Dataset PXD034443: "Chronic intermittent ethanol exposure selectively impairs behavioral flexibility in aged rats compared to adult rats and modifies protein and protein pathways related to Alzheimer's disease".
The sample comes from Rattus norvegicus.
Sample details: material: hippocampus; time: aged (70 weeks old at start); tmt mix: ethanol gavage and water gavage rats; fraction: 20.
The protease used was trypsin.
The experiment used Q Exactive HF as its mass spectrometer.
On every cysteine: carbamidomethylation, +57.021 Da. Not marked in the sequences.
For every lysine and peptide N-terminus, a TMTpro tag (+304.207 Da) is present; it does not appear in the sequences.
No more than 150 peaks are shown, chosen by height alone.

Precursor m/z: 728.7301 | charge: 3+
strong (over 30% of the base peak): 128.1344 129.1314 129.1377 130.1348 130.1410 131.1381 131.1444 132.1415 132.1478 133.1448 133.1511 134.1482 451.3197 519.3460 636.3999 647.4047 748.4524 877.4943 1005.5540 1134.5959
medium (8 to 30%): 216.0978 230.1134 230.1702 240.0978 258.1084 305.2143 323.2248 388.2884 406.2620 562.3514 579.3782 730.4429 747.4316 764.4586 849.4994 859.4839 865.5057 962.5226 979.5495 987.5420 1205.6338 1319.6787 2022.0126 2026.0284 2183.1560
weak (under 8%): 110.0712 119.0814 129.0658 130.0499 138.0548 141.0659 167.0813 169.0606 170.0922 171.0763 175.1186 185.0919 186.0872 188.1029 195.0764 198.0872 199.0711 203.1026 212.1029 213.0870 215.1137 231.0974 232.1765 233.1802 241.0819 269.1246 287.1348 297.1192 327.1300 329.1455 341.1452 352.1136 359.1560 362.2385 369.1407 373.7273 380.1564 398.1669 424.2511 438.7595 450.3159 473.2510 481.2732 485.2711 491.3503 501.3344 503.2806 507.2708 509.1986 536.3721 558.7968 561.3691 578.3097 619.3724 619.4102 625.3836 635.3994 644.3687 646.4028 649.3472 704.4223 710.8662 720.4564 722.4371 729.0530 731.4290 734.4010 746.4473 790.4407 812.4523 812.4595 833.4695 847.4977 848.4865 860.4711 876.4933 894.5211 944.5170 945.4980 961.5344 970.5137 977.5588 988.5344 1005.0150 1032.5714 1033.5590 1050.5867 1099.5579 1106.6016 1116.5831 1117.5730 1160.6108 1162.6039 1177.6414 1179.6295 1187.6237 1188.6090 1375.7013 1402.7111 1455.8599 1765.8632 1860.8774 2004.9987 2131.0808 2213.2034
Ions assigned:
451.3197: y1 +K
579.3782: y2 +Q
636.3999: y3 +G
764.4586: y4 +Q
865.5057: y5 +T
979.5495: y6 +N
1050.5867: y7 +A
1179.6295: y8 +E
406.2620: b1 +T
519.3460: b2 +L
647.4047: b3 +Q
748.4524: b4 +T
877.4943: b5 +E
1005.5540: b6 +Q
1134.5959: b7 +E
1205.6338: b8 +A
1319.6787: b9 +N
561.3691: y2-H2O
562.3514: y2-NH3
619.3724: y3-NH3
746.4473: y4-H2O
747.4316: y4-NH3
847.4977: y5-H2O
848.4865: y5-NH3
424.2511: y5-H2O++
961.5344: y6-H2O
962.5226: y6-NH3
481.2732: y6-H2O++
1032.5714: y7-H2O
1033.5590: y7-NH3
1162.6039: y8-NH3
501.3344: b2-H2O
730.4429: b4-H2O
731.4290: b4-NH3
859.4839: b5-H2O
860.4711: b5-NH3
987.5420: b6-H2O
1116.5831: b7-H2O
1117.5730: b7-NH3
1187.6237: b8-H2O
1188.6090: b8-NH3
1402.7111: b10-H2O
491.3503: a2
619.4102: a3
720.4564: a4
849.4994: a5
977.5588: a6
1106.6016: a7
1177.6414: a8
186.0872: int AN
188.1029: int NT-CO
198.0872: int NT-H2O
203.1026: int TE-CO
212.1029: int QT-H2O
213.0870: int TE-H2O
216.0978: int NT
230.1134: int QT
231.0974: int TE
240.0978: int EQ-H2O
258.1084: int EQ
269.1246: int ANT-H2O
287.1348: int ANT
329.1455: int QEA
341.1452: int QTE-H2O
359.1560: int QTE
305.2143: whole tag
128.1344: reporter
129.1314: reporter
129.1377: reporter
130.1348: reporter
130.1410: reporter
131.1381: reporter
131.1444: reporter
132.1415: reporter
132.1478: reporter
133.1448: reporter
133.1511: reporter
134.1482: reporter
Rank 1: TLQTEQEANTQGQK - confident
PTMs: only the fixed ones
Chemical formula: C79[13C]14H156N22[15N]4O33
Monoisotopic mass: 2183.1679 Da
Precursor mass error: +0.3 ppm
Bond coverage: 13 of 13
Measured neutral mass: 2183.168 Da
Order not shown by the fragments: none